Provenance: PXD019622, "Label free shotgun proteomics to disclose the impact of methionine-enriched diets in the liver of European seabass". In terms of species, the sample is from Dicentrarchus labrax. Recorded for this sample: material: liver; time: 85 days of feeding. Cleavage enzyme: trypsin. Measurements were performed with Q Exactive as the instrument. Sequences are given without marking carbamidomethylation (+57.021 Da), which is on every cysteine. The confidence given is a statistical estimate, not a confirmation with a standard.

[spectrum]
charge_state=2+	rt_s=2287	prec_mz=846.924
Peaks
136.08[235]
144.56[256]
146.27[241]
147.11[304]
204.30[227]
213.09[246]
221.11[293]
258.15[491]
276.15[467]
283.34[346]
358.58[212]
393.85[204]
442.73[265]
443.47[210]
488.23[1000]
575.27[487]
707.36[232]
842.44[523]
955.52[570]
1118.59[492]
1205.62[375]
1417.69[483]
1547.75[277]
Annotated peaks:
m/z 147.11: y(1)
m/z 276.15: y(2)
m/z 488.23: y(4)
m/z 575.27: y(5)
m/z 842.44: b(8)
m/z 955.52: b(9)
m/z 1118.59: b(10)
m/z 1205.62: b(11)
m/z 1417.69: b(13)
m/z 258.15: y(2)-H2O
m/z 213.09: int PD
m/z 136.08: immonium Y
Best candidate: TSRPETAVLYSPDEK (good)
Modified residues: none
Formula: C73H117N19O27
Intensity explained: 67%
Cleavages seen: 6 of 14
Neutral mass: 1691.833 Da